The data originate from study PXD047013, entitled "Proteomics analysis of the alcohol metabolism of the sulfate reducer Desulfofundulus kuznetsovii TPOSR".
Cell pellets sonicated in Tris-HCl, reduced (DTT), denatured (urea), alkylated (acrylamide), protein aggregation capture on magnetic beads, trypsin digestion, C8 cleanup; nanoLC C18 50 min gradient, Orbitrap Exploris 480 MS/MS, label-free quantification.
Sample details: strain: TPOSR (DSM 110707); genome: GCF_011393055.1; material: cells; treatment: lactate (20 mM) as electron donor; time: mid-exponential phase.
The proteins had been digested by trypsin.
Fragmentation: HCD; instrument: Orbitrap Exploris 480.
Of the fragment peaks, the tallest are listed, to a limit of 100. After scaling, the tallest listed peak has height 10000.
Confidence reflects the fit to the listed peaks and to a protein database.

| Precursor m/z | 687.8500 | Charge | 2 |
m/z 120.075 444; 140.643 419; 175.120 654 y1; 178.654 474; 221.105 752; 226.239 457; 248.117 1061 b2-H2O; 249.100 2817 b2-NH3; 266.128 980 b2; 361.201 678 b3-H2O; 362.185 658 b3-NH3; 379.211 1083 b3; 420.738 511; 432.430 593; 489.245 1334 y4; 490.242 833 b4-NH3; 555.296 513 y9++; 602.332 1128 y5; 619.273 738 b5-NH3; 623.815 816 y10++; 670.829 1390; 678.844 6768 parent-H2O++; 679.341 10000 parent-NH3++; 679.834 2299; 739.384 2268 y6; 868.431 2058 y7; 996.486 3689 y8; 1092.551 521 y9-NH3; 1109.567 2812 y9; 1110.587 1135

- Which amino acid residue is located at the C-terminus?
  R (arginine).

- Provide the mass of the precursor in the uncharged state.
  1373.685 Da, found by subtracting 1.00728 from the m/z and multiplying the difference by 2.

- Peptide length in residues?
  11 residues.

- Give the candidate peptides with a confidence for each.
  QHIQEHLANER
Confidence: 0.99

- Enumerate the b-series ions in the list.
  b2 and b3.

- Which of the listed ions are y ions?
  y1, y4, y5, y6, y7, y8, y9 and y10.

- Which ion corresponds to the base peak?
  The identity of the m/z 679.341 peak is parent-NH3++: the whole peptide after loss of ammonia.

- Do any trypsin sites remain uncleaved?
  Zero missed sites.